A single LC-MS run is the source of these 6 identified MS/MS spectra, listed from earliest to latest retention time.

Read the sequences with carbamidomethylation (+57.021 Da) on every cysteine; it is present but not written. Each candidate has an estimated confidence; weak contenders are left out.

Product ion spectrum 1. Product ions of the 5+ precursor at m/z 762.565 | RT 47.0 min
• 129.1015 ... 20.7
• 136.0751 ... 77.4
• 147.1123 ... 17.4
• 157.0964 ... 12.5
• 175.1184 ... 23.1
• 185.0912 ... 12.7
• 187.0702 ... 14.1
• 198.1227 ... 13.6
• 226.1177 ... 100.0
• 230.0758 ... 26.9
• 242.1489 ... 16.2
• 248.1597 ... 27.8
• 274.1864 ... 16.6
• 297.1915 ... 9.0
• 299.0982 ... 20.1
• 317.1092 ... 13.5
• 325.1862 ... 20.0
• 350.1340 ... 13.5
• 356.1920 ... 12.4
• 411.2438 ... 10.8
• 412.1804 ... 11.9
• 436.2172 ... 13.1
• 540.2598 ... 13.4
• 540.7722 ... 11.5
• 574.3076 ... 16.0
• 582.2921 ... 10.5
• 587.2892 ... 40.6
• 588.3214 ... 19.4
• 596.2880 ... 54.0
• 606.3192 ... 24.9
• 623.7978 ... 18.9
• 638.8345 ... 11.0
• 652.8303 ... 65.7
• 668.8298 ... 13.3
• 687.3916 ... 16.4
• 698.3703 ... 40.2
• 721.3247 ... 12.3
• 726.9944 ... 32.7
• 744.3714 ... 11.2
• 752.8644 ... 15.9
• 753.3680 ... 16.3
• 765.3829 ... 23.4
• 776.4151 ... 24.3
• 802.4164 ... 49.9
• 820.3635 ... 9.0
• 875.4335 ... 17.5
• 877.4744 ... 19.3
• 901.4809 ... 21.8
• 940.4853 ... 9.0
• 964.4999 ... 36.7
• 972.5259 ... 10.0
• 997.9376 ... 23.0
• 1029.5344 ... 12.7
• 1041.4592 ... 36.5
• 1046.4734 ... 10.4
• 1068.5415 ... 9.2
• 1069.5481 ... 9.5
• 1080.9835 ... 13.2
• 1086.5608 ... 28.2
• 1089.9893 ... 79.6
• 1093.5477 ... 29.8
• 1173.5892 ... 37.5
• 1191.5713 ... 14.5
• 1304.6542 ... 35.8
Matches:
* SDVTHHVVTSQLPQVPSGAGSRPVGEQEEEEYETK via the M+2 peak (very likely)
Mods: none
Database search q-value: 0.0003
Interpreted peaks:
• 129.1015 ... 20.7 [y1-H2O]
• 136.0751 ... 77.4 [imm. Y]
• 147.1123 ... 17.4 [y1]
• 157.0964 ... 12.5 [none]
• 175.1184 ... 23.1 [none]
• 185.0912 ... 12.7 [none]
• 187.0702 ... 14.1 [none]
• 198.1227 ... 13.6 [none]
• 226.1177 ... 100.0 [none]
• 230.0758 ... 26.9 [none]
• 242.1489 ... 16.2 [none]
• 248.1597 ... 27.8 [y2]
• 274.1864 ... 16.6 [none]
• 297.1915 ... 9.0 [none]
• 299.0982 ... 20.1 [none]
• 317.1092 ... 13.5 [none]
• 325.1862 ... 20.0 [internal-PQV]
• 350.1340 ... 13.5 [none]
• 356.1920 ... 12.4 [none]
• 411.2438 ... 10.8 [none]
• 412.1804 ... 11.9 [none]
• 436.2172 ... 13.1 [none]
• 540.2598 ... 13.4 [y4]
• 540.7722 ... 11.5 [none]
• 574.3076 ... 16.0 [none]
• 582.2921 ... 10.5 [none]
• 587.2892 ... 40.6 [b11-H2O 2+]
• 588.3214 ... 19.4 [none]
• 596.2880 ... 54.0 [b11 2+]
• 606.3192 ... 24.9 [none]
• 623.7978 ... 18.9 [none]
• 638.8345 ... 11.0 [none]
• 652.8303 ... 65.7 [b12 2+]
• 668.8298 ... 13.3 [none]
• 687.3916 ... 16.4 [none]
• 698.3703 ... 40.2 [none]
• 721.3247 ... 12.3 [none]
• 726.9944 ... 32.7 [y20 3+]
• 744.3714 ... 11.2 [none]
• 752.8644 ... 15.9 [none]
• 753.3680 ... 16.3 [none]
• 765.3829 ... 23.4 [b14 2+]
• 776.4151 ... 24.3 [none]
• 802.4164 ... 49.9 [none]
• 820.3635 ... 9.0 [none]
• 875.4335 ... 17.5 [b8]
• 877.4744 ... 19.3 [none]
• 901.4809 ... 21.8 [none]
• 940.4853 ... 9.0 [none]
• 964.4999 ... 36.7 [none]
• 972.5259 ... 10.0 [none]
• 997.9376 ... 23.0 [y18 2+]
• 1029.5344 ... 12.7 [none]
• 1041.4592 ... 36.5 [y19 2+]
• 1046.4734 ... 10.4 [none]
• 1068.5415 ... 9.2 [none]
• 1069.5481 ... 9.5 [none]
• 1080.9835 ... 13.2 [y20-H2O 2+]
• 1086.5608 ... 28.2 [none]
• 1089.9893 ... 79.6 [y20 2+]
• 1093.5477 ... 29.8 [none]
• 1173.5892 ... 37.5 [none]
• 1191.5713 ... 14.5 [b11]
• 1304.6542 ... 35.8 [b12]

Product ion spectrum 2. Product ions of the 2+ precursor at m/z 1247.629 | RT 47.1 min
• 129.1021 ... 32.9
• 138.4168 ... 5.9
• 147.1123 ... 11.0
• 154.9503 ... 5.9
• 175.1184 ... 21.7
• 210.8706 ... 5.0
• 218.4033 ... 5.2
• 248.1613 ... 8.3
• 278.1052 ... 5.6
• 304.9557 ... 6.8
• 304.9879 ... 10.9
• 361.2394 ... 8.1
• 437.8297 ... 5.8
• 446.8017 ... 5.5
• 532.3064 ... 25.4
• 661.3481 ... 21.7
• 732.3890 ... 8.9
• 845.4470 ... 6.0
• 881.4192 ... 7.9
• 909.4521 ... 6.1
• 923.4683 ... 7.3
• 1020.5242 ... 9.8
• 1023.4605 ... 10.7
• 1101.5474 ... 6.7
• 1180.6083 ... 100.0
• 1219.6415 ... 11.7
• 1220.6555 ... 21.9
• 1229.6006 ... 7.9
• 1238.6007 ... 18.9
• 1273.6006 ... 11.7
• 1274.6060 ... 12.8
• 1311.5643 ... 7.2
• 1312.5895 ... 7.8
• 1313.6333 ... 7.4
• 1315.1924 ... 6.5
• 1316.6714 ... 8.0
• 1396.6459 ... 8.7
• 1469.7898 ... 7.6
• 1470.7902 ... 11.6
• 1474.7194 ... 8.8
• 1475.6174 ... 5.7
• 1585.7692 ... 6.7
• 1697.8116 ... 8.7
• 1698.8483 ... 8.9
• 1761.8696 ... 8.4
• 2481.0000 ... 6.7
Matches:
* YKTEKEEDHISISSLAEGNITK via the M+2 peak (very likely)
Mods: none
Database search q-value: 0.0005
Interpreted peaks:
• 129.1021 ... 32.9 [y1-H2O]
• 138.4168 ... 5.9 [none]
• 147.1123 ... 11.0 [y1]
• 154.9503 ... 5.9 [none]
• 175.1184 ... 21.7 [none]
• 210.8706 ... 5.0 [none]
• 218.4033 ... 5.2 [none]
• 248.1613 ... 8.3 [y2]
• 278.1052 ... 5.6 [none]
• 304.9557 ... 6.8 [none]
• 304.9879 ... 10.9 [none]
• 361.2394 ... 8.1 [y3]
• 437.8297 ... 5.8 [none]
• 446.8017 ... 5.5 [none]
• 532.3064 ... 25.4 [y5]
• 661.3481 ... 21.7 [y6]
• 732.3890 ... 8.9 [y7]
• 845.4470 ... 6.0 [none]
• 881.4192 ... 7.9 [none]
• 909.4521 ... 6.1 [none]
• 923.4683 ... 7.3 [none]
• 1020.5242 ... 9.8 [none]
• 1023.4605 ... 10.7 [b8]
• 1101.5474 ... 6.7 [none]
• 1180.6083 ... 100.0 [none]
• 1219.6415 ... 11.7 [y12]
• 1220.6555 ... 21.9 [y12 13C]
• 1229.6006 ... 7.9 [none]
• 1238.6007 ... 18.9 [none]
• 1273.6006 ... 11.7 [b10]
• 1274.6060 ... 12.8 [b10 13C]
• 1311.5643 ... 7.2 [none]
• 1312.5895 ... 7.8 [none]
• 1313.6333 ... 7.4 [none]
• 1315.1924 ... 6.5 [none]
• 1316.6714 ... 8.0 [none]
• 1396.6459 ... 8.7 [none]
• 1469.7898 ... 7.6 [y14]
• 1470.7902 ... 11.6 [y14 13C]
• 1474.7194 ... 8.8 [none]
• 1475.6174 ... 5.7 [none]
• 1585.7692 ... 6.7 [none]
• 1697.8116 ... 8.7 [none]
• 1698.8483 ... 8.9 [none]
• 1761.8696 ... 8.4 [none]
• 2481.0000 ... 6.7 [none]

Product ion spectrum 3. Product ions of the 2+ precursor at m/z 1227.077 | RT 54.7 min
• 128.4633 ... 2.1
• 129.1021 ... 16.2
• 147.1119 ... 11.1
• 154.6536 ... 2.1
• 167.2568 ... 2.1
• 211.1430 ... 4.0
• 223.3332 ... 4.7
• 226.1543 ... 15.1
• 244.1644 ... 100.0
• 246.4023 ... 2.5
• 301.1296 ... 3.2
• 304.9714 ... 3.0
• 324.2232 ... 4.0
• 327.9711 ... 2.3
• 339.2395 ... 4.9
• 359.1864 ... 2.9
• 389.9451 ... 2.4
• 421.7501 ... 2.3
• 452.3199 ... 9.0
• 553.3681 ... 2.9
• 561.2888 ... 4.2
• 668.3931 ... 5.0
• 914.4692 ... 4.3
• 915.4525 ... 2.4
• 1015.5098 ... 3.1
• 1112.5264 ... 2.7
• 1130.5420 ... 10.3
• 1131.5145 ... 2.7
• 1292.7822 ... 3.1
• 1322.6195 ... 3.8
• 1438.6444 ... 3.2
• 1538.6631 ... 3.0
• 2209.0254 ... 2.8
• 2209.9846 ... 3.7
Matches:
* KPLLTDMDTN[Deamidated]GYEANNLTTDPK via the M+1 peak (very likely)
Mods: deamidation on N10
Interpreted peaks:
• 128.4633 ... 2.1 [none]
• 129.1021 ... 16.2 [y1-H2O]
• 147.1119 ... 11.1 [y1]
• 154.6536 ... 2.1 [none]
• 167.2568 ... 2.1 [none]
• 211.1430 ... 4.0 [internal-PL]
• 223.3332 ... 4.7 [none]
• 226.1543 ... 15.1 [b2]
• 244.1644 ... 100.0 [y2]
• 246.4023 ... 2.5 [none]
• 301.1296 ... 3.2 [none]
• 304.9714 ... 3.0 [none]
• 324.2232 ... 4.0 [none]
• 327.9711 ... 2.3 [none]
• 339.2395 ... 4.9 [b3]
• 359.1864 ... 2.9 [y3]
• 389.9451 ... 2.4 [none]
• 421.7501 ... 2.3 [none]
• 452.3199 ... 9.0 [b4]
• 553.3681 ... 2.9 [b5]
• 561.2888 ... 4.2 [y5]
• 668.3931 ... 5.0 [b6]
• 914.4692 ... 4.3 [b8]
• 915.4525 ... 2.4 [none]
• 1015.5098 ... 3.1 [b9]
• 1112.5264 ... 2.7 [b10-H2O]
• 1130.5420 ... 10.3 [b10]
• 1131.5145 ... 2.7 [none]
• 1292.7822 ... 3.1 [none]
• 1322.6195 ... 3.8 [y12]
• 1438.6444 ... 3.2 [none]
• 1538.6631 ... 3.0 [none]
• 2209.0254 ... 2.8 [b20]
• 2209.9846 ... 3.7 [y20-NH3]

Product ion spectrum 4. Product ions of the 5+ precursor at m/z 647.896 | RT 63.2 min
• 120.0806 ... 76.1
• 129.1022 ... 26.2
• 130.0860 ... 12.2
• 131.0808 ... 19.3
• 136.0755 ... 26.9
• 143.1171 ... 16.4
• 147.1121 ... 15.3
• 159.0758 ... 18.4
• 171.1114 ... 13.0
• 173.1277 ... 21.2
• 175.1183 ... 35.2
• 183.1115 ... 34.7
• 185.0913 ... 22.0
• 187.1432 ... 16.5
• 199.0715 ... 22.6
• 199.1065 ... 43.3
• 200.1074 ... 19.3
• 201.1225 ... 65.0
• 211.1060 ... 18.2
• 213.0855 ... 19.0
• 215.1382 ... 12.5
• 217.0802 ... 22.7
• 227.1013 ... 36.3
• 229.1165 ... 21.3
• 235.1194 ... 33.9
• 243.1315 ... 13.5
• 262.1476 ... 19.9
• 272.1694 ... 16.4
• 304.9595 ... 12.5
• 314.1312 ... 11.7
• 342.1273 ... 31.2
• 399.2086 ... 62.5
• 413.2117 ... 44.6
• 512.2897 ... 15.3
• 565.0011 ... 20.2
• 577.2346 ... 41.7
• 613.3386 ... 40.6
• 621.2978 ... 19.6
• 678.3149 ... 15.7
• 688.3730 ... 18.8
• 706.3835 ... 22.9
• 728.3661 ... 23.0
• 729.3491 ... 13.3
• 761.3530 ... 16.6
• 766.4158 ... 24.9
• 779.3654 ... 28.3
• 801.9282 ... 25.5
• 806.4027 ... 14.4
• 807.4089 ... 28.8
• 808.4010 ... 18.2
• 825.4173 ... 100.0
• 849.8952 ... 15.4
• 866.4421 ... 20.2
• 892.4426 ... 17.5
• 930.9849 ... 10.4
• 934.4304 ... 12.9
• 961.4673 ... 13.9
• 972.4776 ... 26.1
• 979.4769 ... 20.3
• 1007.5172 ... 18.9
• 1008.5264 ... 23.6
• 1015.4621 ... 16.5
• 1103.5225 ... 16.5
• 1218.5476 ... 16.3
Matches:
* ASDPHLGTLSPEDSELETHDMFPDTIHSR via the M+1 peak (near certain)
Mods: none
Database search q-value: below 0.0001
Interpreted peaks:
• 120.0806 ... 76.1 [imm. F]
• 129.1022 ... 26.2 [none]
• 130.0860 ... 12.2 [none]
• 131.0808 ... 19.3 [a2]
• 136.0755 ... 26.9 [none]
• 143.1171 ... 16.4 [internal-LG-CO]
• 147.1121 ... 15.3 [none]
• 159.0758 ... 18.4 [b2]
• 171.1114 ... 13.0 [internal-LG]
• 173.1277 ... 21.2 [internal-LS-CO]
• 175.1183 ... 35.2 [y1]
• 183.1115 ... 34.7 [internal-LS-H2O]
• 185.0913 ... 22.0 [internal-SP]
• 187.1432 ... 16.5 [internal-TL-CO]
• 199.0715 ... 22.6 [internal-SE-H2O]
• 199.1065 ... 43.3 [internal-PE-CO]
• 200.1074 ... 19.3 [y3 2+]
• 201.1225 ... 65.0 [internal-LS]
• 211.1060 ... 18.2 [none]
• 213.0855 ... 19.0 [internal-DP]
• 215.1382 ... 12.5 [internal-TL]
• 217.0802 ... 22.7 [internal-SE]
• 227.1013 ... 36.3 [internal-PE]
• 229.1165 ... 21.3 [none]
• 235.1194 ... 33.9 [internal-PH]
• 243.1315 ... 13.5 [internal-EL]
• 262.1476 ... 19.9 [y2]
• 272.1694 ... 16.4 [none]
• 304.9595 ... 12.5 [none]
• 314.1312 ... 11.7 [internal-SPE]
• 342.1273 ... 31.2 [internal-PED]
• 399.2086 ... 62.5 [y3]
• 413.2117 ... 44.6 [y7 2+]
• 512.2897 ... 15.3 [y4]
• 565.0011 ... 20.2 [none]
• 577.2346 ... 41.7 [none]
• 613.3386 ... 40.6 [y5]
• 621.2978 ... 19.6 [b6]
• 678.3149 ... 15.7 [b7]
• 688.3730 ... 18.8 [none]
• 706.3835 ... 22.9 [none]
• 728.3661 ... 23.0 [y6]
• 729.3491 ... 13.3 [none]
• 761.3530 ... 16.6 [b8-H2O]
• 766.4158 ... 24.9 [none]
• 779.3654 ... 28.3 [b8]
• 801.9282 ... 25.5 [none]
• 806.4027 ... 14.4 [none]
• 807.4089 ... 28.8 [y7-H2O]
• 808.4010 ... 18.2 [y7-NH3]
• 825.4173 ... 100.0 [y7]
• 849.8952 ... 15.4 [y14 2+]
• 866.4421 ... 20.2 [none]
• 892.4426 ... 17.5 [b9]
• 930.9849 ... 10.4 [none]
• 934.4304 ... 12.9 [none]
• 961.4673 ... 13.9 [b10-H2O]
• 972.4776 ... 26.1 [y8]
• 979.4769 ... 20.3 [b10]
• 1007.5172 ... 18.9 [none]
• 1008.5264 ... 23.6 [none]
• 1015.4621 ... 16.5 [none]
• 1103.5225 ... 16.5 [y9]
• 1218.5476 ... 16.3 [y10]

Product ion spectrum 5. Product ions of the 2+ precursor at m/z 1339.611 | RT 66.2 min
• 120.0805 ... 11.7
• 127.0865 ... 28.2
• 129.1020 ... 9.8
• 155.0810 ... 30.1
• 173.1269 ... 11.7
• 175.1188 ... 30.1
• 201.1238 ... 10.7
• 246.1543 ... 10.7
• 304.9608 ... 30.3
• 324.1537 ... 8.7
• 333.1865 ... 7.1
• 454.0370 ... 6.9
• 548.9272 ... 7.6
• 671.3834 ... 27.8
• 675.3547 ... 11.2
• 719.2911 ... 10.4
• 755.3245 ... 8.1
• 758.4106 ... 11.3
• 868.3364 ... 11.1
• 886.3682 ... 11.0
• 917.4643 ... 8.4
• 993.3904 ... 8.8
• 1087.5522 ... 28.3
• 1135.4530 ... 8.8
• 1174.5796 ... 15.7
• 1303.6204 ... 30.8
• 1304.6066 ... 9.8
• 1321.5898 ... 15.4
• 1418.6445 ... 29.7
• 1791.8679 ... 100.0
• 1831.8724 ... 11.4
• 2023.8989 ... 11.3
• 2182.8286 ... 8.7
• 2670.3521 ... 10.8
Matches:
* GPPEGSETMPYIDESPTMSPQLSAR via the M+1 peak (very likely)
Mods: none
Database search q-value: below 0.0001
Interpreted peaks:
• 120.0805 ... 11.7 [none]
• 127.0865 ... 28.2 [a2]
• 129.1020 ... 9.8 [none]
• 155.0810 ... 30.1 [b2]
• 173.1269 ... 11.7 [internal-LS-CO]
• 175.1188 ... 30.1 [y1]
• 201.1238 ... 10.7 [internal-LS]
• 246.1543 ... 10.7 [y2]
• 304.9608 ... 30.3 [none]
• 324.1537 ... 8.7 [internal-PPE]
• 333.1865 ... 7.1 [y3]
• 454.0370 ... 6.9 [none]
• 548.9272 ... 7.6 [none]
• 671.3834 ... 27.8 [y6]
• 675.3547 ... 11.2 [none]
• 719.2911 ... 10.4 [none]
• 755.3245 ... 8.1 [b8]
• 758.4106 ... 11.3 [y7]
• 868.3364 ... 11.1 [b9-H2O]
• 886.3682 ... 11.0 [b9]
• 917.4643 ... 8.4 [none]
• 993.3904 ... 8.8 [none]
• 1087.5522 ... 28.3 [y10]
• 1135.4530 ... 8.8 [none]
• 1174.5796 ... 15.7 [y11]
• 1303.6204 ... 30.8 [y12]
• 1304.6066 ... 9.8 [none]
• 1321.5898 ... 15.4 [none]
• 1418.6445 ... 29.7 [y13]
• 1791.8679 ... 100.0 [y16]
• 1831.8724 ... 11.4 [none]
• 2023.8989 ... 11.3 [none]
• 2182.8286 ... 8.7 [none]
• 2670.3521 ... 10.8 [none]

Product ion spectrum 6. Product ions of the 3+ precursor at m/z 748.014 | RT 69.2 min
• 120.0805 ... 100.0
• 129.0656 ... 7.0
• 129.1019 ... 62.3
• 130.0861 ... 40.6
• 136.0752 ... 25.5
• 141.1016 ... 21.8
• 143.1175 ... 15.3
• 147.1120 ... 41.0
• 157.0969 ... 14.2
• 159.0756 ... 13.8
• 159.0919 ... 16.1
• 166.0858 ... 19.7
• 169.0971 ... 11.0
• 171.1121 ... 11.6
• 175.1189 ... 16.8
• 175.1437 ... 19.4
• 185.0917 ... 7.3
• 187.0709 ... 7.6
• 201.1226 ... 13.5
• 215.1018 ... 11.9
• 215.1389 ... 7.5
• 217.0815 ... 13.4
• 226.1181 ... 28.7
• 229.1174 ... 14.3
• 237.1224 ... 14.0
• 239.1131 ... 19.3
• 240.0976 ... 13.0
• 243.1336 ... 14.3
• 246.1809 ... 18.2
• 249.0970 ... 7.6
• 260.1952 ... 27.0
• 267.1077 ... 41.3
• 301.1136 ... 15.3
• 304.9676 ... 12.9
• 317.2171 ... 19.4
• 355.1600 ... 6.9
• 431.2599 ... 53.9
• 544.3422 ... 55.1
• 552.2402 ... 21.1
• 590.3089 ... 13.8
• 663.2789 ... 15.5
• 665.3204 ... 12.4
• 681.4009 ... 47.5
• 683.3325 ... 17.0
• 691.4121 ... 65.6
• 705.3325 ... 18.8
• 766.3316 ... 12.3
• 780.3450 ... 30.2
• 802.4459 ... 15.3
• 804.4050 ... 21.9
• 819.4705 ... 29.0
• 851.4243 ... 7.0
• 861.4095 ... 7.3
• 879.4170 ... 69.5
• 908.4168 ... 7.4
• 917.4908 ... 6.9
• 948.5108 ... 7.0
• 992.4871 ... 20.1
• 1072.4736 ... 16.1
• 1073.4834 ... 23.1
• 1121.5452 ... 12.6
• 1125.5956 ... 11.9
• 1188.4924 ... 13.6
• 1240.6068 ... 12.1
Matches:
* HEQGSIEMFEHLVN[Deamidated]SNELK (very likely)
Mods: deamidation on N14
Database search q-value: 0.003
Interpreted peaks:
• 120.0805 ... 100.0 [imm. F]
• 129.0656 ... 7.0 [none]
• 129.1019 ... 62.3 [y1-H2O]
• 130.0861 ... 40.6 [y1-NH3]
• 136.0752 ... 25.5 [none]
• 141.1016 ... 21.8 [none]
• 143.1175 ... 15.3 [none]
• 147.1120 ... 41.0 [y1]
• 157.0969 ... 14.2 [none]
• 159.0756 ... 13.8 [none]
• 159.0919 ... 16.1 [none]
• 166.0858 ... 19.7 [none]
• 169.0971 ... 11.0 [none]
• 171.1121 ... 11.6 [none]
• 175.1189 ... 16.8 [none]
• 175.1437 ... 19.4 [none]
• 185.0917 ... 7.3 [none]
• 187.0709 ... 7.6 [none]
• 201.1226 ... 13.5 [none]
• 215.1018 ... 11.9 [none]
• 215.1389 ... 7.5 [none]
• 217.0815 ... 13.4 [none]
• 226.1181 ... 28.7 [none]
• 229.1174 ... 14.3 [none]
• 237.1224 ... 14.0 [none]
• 239.1131 ... 19.3 [a2]
• 240.0976 ... 13.0 [none]
• 243.1336 ... 14.3 [none]
• 246.1809 ... 18.2 [none]
• 249.0970 ... 7.6 [b2-H2O]
• 260.1952 ... 27.0 [y2]
• 267.1077 ... 41.3 [b2]
• 301.1136 ... 15.3 [none]
• 304.9676 ... 12.9 [none]
• 317.2171 ... 19.4 [none]
• 355.1600 ... 6.9 [none]
• 431.2599 ... 53.9 [none]
• 544.3422 ... 55.1 [none]
• 552.2402 ... 21.1 [none]
• 590.3089 ... 13.8 [y5]
• 663.2789 ... 15.5 [b11 2+]
• 665.3204 ... 12.4 [none]
• 681.4009 ... 47.5 [none]
• 683.3325 ... 17.0 [none]
• 691.4121 ... 65.6 [none]
• 705.3325 ... 18.8 [y6]
• 766.3316 ... 12.3 [none]
• 780.3450 ... 30.2 [none]
• 802.4459 ... 15.3 [none]
• 804.4050 ... 21.9 [y7]
• 819.4705 ... 29.0 [none]
• 851.4243 ... 7.0 [none]
• 861.4095 ... 7.3 [none]
• 879.4170 ... 69.5 [none]
• 908.4168 ... 7.4 [none]
• 917.4908 ... 6.9 [y8]
• 948.5108 ... 7.0 [none]
• 992.4871 ... 20.1 [none]
• 1072.4736 ... 16.1 [none]
• 1073.4834 ... 23.1 [none]
• 1121.5452 ... 12.6 [none]
• 1125.5956 ... 11.9 [none]
• 1188.4924 ... 13.6 [b10]
• 1240.6068 ... 12.1 [none]

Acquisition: The sample under study is from Mus musculus. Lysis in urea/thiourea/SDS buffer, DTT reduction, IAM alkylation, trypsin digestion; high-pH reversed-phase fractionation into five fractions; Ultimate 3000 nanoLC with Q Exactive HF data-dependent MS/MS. Conditions of this sample: material: male germ cells; fraction: fraction 1. For digestion, trypsin was used. Acquisition: HCD on Q Exactive HF.